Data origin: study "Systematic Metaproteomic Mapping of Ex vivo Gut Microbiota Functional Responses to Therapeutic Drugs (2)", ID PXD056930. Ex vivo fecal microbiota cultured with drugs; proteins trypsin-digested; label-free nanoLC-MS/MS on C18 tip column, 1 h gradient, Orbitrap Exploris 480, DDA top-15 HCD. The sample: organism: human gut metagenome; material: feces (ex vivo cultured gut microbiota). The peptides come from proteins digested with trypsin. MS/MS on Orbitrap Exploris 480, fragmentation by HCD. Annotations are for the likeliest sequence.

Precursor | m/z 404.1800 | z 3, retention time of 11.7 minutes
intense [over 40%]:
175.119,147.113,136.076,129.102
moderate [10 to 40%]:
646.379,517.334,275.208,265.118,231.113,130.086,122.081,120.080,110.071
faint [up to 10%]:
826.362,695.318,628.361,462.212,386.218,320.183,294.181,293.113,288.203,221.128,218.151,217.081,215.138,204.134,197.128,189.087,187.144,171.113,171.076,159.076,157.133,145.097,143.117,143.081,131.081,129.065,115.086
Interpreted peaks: y(1) +K (147.113), y(2) +K (275.208), y(5) +MEC[Carbamidomethyl] (695.318), y(6) +M (826.362), y(7)(2+) +P (462.212), b(2) +TD (217.081), y(1)-H2O (129.102), y(1)-NH3 (130.086), a(2) (189.087)
Candidates:
#1 TDAPMMEC[Carbamidomethyl]KK - 99%
Elemental formula: C48H83N13O17S3
Calculated monoisotopic mass: 1209.5192 Da
Intensity explained: 39%
Bond coverage: 6 of 9
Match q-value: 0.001
Measured neutral mass: 1209.518 Da